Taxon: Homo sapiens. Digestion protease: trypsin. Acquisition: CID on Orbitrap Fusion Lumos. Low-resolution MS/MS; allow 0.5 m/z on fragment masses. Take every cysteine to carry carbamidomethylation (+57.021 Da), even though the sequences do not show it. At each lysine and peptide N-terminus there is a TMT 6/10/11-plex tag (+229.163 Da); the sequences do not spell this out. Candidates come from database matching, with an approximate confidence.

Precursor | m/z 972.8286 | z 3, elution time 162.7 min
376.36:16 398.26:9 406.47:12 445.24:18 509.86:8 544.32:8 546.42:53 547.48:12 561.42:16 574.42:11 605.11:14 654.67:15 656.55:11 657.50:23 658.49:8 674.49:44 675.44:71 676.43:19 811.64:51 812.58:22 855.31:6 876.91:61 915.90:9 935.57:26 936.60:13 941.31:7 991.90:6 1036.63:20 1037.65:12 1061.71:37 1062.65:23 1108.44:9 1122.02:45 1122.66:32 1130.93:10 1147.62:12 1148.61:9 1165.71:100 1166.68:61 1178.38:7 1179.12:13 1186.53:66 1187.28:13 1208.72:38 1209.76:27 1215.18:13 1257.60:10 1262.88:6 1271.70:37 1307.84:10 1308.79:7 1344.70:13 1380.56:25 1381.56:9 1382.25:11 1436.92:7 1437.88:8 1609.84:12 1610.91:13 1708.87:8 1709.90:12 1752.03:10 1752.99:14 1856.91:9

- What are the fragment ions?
  376.36: y1, 546.42: y3, 674.49: y4, 811.64: y5, 406.47: y5²⁺, 1061.71: y7, 1208.72: y8, 605.11: y8²⁺, 1307.84: y9, 654.67: y9²⁺, 1436.92: y10, 1752.03: y13, 876.91: y13²⁺, 941.31: y14²⁺, 991.90: y15²⁺, 398.26: b2, 561.42: b3, 935.57: b6, 1036.63: b7, 1165.71: b8, 1609.84: b12, 1708.87: b13, 855.31: b13²⁺, 1186.53: b18²⁺, 656.55: y4-H2O, 1147.62: b8-H2O, 657.50: y4-NH3 or b4-H2O, 675.44: b4 or b10²⁺, 1122.02: b17²⁺ or y17²⁺, 547.48: y3 13C, 812.58: y5 13C, 936.60: b6 13C, 1037.65: b7 13C, 1062.65: y7 13C, 1166.68: b8 13C, 1209.76: y8 13C, 1308.79: y9 13C, 1437.88: y10 13C, 1610.91: b12 13C

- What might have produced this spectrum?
  PAYNPYTEPSMEVFSYHQGLK - 0.99

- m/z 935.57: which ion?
  m/z 935.57 is assigned as b6, that is, the first 6 residues (PAYNPY), charge 1+.

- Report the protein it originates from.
  Phenylalanine--tRNA ligase alpha subunit (FARSA, Q9Y285), residues 407 to 427.